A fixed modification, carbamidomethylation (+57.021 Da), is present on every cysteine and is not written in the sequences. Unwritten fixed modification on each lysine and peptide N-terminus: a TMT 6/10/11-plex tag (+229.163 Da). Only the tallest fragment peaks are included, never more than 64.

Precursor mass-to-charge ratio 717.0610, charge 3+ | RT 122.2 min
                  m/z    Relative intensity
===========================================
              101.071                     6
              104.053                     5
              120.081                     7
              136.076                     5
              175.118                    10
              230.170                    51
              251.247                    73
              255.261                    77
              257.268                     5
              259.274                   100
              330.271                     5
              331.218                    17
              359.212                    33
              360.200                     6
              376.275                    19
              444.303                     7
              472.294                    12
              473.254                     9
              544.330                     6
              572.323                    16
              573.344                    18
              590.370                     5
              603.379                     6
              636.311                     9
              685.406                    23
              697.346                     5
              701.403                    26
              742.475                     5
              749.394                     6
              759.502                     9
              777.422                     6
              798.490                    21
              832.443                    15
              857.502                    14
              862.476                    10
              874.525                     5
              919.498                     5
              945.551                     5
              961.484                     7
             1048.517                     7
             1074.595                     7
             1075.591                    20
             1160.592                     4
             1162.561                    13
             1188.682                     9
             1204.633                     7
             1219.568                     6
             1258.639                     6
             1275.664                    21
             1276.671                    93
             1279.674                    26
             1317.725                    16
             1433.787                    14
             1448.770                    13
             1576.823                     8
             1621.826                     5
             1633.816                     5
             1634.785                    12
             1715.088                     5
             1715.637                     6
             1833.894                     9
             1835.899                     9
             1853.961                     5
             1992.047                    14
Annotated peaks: {"376.275": "y1+", "759.502": "y4+", "874.525": "y5+", "1188.682": "y8+", "1317.725": "y9+", "1448.770": "y10+", "1576.823": "y11+", "359.212": "b1+", "472.294": "b2+", "573.344": "b3+", "701.403": "b4+", "832.443": "b5+", "961.484": "b6+", "1048.517": "b7+", "1162.561": "b8+", "742.475": "y4-NH3+", "857.502": "y5-NH3+", "331.218": "a1+", "444.303": "a2+", "101.071": "immonium Q", "104.053": "immonium M", "230.170": "intact tag"}
Match: EITQMESNIDNLRK
Confidence: 99%
Alternatives: -
PTMs: only the fixed ones
Elemental formula: C85[13C]8H159N23[15N]2O30S
Theoretical neutral mass: 2148.1614 Da
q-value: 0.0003
Source protein: Tektin (MGAL_10B089700, A0A8B6FPY5)
Position in protein: 330-343
Taxon: Mytilus galloprovincialis
Order not shown by the fragments: N11-R13

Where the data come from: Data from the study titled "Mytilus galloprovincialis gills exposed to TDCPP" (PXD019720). The sample analysed here came from Mytilus galloprovincialis. Recorded for this sample: run type: fraction series; material: gills; mixed conditions: control, solvent control (acetone) and TDCPP 10 µg/L at 7 and 28 days; extract: high pH reversed-phase peptide fraction; fraction: fraction 4. The digestion used trypsin. Instrument = LTQ Orbitrap Elite.